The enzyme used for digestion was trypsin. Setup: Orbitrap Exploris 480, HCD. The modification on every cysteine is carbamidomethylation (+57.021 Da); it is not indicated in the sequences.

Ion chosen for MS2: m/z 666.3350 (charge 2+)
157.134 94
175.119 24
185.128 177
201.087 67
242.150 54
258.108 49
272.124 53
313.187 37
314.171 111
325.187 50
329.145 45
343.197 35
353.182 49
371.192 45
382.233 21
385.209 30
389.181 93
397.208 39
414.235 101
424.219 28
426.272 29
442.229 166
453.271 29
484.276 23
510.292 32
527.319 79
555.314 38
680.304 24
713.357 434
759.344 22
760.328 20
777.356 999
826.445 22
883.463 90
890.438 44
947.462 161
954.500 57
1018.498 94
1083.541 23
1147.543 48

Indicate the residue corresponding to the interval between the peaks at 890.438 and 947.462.
For a gap of 57.024, the match is glycine (G), with residue mass 57.021.

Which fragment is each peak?
157.134 a2, 175.119 y1, 185.128 b2, 201.087 internal AE, 242.150 internal AGI, 258.108 internal EAG, 272.124 internal AEA, 314.171 b3, 329.145 internal AEAG, 371.192 internal EAGI, 385.209 b4, 389.181 y6²⁺, 414.235 a5, 424.219 b5-H2O, 442.229 b5, 527.319 a6, 555.314 b6, 680.304 y5, 713.357 y6-CH4SO, 759.344 y6-H2O, 760.328 y6-NH3, 777.356 y6, 826.445 y7-CH4SO, 883.463 y8-CH4SO, 890.438 y7, 947.462 y8, 954.500 y9-CH4SO, 1018.498 y9, 1083.541 y10-CH4SO, 1147.543 y10

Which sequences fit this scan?
* LAEAGIPTQM(ox)ER (almost certain)

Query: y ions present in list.
y1, y5, y6, y7, y8, y9 and y10.